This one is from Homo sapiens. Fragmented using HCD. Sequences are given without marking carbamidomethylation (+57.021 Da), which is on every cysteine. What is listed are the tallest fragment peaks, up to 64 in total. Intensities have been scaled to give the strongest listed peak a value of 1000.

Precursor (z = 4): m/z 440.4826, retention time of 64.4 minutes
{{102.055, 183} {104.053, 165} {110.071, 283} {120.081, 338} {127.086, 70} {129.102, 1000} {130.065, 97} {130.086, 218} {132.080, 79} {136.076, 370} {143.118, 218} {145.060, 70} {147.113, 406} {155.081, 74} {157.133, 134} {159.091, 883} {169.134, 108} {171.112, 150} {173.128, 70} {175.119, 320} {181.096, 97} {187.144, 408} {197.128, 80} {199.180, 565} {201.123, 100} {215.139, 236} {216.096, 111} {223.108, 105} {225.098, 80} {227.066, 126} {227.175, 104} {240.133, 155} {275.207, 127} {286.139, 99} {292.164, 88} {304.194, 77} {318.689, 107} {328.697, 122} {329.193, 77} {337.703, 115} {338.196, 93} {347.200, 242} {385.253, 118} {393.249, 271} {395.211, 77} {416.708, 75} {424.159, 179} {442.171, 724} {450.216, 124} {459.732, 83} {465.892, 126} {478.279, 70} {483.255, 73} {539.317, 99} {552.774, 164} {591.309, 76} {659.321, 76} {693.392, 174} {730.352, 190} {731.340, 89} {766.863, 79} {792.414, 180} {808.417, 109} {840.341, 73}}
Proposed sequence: LLTNSHDGLDGPTYKK
Match confidence: 99%
Competing matches: none
Formula: C77H123N21O26; Monoisotopic mass: 1757.8948 Da; Mass error: +3.7 ppm; Organism: Homo sapiens; Precursor neutral mass: 1757.901 Da; Order not fixed by the main ion series: T3-N4, S5-L9, T13-Y14
Marked peaks: {"immonium H": 110.071, "y1-18": 129.102, "y1-17": 130.086, "immonium Y": 136.076, "y1": 147.113, "a2": 199.180, "b2": 227.175, "y2": 275.207, "internal DGL": 286.139, "y5(2+)": 318.689, "y6-18(2+)": 338.196, "y6(2+)": 347.200, "y4": 539.317, "y12(2+)": 659.321, "y6": 693.392, "y14(2+)": 766.863, "y7": 808.417}